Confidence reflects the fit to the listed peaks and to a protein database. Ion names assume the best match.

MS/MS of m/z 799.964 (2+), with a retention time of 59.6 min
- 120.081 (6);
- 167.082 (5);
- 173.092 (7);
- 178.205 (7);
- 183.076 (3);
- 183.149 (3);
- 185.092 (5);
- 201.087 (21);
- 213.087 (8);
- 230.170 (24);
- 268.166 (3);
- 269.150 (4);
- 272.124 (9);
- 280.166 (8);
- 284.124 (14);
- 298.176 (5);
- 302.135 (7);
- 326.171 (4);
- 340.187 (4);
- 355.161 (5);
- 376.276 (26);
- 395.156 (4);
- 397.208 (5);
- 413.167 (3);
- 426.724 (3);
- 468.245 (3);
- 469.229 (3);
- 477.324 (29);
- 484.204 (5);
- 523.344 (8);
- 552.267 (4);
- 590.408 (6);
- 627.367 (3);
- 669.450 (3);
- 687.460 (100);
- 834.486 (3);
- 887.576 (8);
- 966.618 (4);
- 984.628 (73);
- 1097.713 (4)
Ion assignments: 167.082 internal PS-H2O, 173.092 a2, 183.076 b2-H2O, 185.092 internal PS, 201.087 b2, 230.170 intact tag, 272.124 b3, 280.166 internal LPS-H2O, 284.124 internal AET-H2O, 298.176 internal LPS, 302.135 internal AET, 376.276 y1, 477.324 y2, 484.204 b5-H2O, 590.408 y3, 669.450 y4-H2O, 687.460 y4, 887.576 y6, 966.618 y7-H2O, 984.628 y7, 1097.713 y8
Leading candidate: AEAETLPSLPITK[+229.1629] [99%]
Calculated mass: 1597.9130 Da
Bond coverage: 9 of 12
Species: Mus musculus
Observed mass: 1597.913 Da
Stretches of unproven order: A1-E2, E4-T5, S8-L9

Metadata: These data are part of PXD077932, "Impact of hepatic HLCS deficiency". Derived from Mus musculus. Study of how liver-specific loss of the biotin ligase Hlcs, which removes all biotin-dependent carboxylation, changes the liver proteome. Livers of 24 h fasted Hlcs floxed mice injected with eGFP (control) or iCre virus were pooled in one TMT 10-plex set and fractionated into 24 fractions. Experimental condition: run type: fraction series; material: liver; genotype: Hlcs floxed; time: 24 h fasted; tmt mix: eGFP-injected control and iCre-injected Hlcs liver knockout; fraction: 14. The digesting enzyme was trypsin. The spectra come from Orbitrap Fusion Lumos, and fragmentation was by HCD.